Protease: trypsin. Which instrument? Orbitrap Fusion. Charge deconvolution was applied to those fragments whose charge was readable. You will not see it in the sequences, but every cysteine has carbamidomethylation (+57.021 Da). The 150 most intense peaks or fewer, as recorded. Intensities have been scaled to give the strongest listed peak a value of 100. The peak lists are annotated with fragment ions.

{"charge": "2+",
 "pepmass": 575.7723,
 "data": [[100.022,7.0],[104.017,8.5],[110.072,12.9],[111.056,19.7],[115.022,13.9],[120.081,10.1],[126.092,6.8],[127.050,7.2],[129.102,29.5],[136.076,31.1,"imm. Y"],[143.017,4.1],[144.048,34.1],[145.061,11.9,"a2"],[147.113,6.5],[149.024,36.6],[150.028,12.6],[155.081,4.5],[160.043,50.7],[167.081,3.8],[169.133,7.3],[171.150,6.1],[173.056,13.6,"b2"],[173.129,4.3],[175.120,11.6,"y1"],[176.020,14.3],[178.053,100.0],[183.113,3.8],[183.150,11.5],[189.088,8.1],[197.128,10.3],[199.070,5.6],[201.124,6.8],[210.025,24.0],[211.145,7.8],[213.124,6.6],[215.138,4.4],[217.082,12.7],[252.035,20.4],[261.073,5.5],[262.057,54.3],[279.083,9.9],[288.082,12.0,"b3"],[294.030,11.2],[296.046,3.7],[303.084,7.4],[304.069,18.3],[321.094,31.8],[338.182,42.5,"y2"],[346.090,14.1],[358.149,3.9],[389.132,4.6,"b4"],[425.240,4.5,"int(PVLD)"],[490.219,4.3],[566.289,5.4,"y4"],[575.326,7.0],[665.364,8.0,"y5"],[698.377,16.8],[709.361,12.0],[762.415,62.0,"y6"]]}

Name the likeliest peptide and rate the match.
GDDTPVLDYR (almost certain, 99%)